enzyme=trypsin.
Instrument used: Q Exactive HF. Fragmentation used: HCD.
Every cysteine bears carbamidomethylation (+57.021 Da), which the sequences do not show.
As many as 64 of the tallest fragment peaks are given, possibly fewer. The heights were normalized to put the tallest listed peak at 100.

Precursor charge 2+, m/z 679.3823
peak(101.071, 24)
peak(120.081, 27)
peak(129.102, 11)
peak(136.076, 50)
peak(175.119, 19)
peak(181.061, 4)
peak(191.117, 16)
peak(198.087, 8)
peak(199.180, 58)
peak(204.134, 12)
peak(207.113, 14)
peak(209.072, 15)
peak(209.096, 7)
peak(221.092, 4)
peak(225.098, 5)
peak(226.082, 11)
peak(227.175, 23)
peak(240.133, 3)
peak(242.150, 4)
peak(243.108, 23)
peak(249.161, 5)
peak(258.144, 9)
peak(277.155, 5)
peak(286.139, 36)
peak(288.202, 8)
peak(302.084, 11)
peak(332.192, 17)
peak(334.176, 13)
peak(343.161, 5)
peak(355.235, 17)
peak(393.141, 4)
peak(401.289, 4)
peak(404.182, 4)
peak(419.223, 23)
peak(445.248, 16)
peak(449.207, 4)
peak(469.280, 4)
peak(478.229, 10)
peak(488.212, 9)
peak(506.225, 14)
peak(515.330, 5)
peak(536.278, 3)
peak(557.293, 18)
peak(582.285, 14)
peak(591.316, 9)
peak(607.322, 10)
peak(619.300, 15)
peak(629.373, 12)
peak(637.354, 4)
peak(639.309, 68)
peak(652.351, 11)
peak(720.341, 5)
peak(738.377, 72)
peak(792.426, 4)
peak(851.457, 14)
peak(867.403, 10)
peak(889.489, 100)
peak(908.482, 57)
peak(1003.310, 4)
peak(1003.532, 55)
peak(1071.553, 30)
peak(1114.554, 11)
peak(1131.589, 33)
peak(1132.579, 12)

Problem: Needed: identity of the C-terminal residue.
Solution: The residue is arginine (R).

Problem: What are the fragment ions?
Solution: 101.071 = imm Q, 136.076 = imm Y, 175.119 = y1, 199.180 = a2, 227.175 = b2, 288.202 = y2, 355.235 = b3, 401.289 = y3, 445.248 = y7²⁺, 469.280 = b4, 515.330 = y4, 629.373 = y5, 889.489 = y7, 1003.532 = y8, 1114.554 = y9-NH3, 1131.589 = y9

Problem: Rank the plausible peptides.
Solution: {"LIQNPYNNIIR": "almost certain"}
Another precursor seems to contribute: GDIYGIVGYSGAGK [z=2] - 204.134 = y2, 286.139 = b3, 332.192 = y4, 419.223 = y5, 506.225 = b5, 582.285 = y6, 639.309 = y7, 738.377 = y8, 851.457 = y9, 908.482 = y10, 1071.553 = y11